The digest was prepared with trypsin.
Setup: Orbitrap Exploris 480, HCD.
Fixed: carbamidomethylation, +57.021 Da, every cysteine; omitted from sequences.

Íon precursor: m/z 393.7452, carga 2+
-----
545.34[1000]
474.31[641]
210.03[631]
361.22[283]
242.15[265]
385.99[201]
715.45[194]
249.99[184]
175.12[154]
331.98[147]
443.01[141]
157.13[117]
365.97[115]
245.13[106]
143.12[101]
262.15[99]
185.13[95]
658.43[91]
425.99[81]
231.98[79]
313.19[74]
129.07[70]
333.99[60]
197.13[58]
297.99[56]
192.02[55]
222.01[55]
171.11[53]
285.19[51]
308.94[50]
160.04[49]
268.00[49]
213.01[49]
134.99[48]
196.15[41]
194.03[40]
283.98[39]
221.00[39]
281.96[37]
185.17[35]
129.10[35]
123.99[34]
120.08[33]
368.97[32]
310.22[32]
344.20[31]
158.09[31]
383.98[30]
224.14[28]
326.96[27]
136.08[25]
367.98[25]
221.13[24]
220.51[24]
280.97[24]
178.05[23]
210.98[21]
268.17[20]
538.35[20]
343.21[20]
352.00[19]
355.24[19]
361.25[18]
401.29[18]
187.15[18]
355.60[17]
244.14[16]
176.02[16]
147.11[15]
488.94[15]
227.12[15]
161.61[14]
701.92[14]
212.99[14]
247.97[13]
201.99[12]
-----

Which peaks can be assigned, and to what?
129.07 → b2
143.12 → internal GL-28
157.13 → internal LA-28
158.09 → y1-17
171.11 → internal GL
175.12 → y1
185.13 → internal LA
224.14 → b3-18
242.15 → b3
244.14 → y2-18
245.13 → y2-17
262.15 → y2
285.19 → a4
313.19 → b4
343.21 → y3-18
344.20 → y3-17
355.24 → internal GLAL
361.22 → y3
474.31 → y4
545.34 → y5
658.43 → y6
715.45 → y7

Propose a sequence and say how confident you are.
AGLALVSR
How sure: 0.99

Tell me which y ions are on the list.
y1, y2, y3, y4, y5, y6 and y7.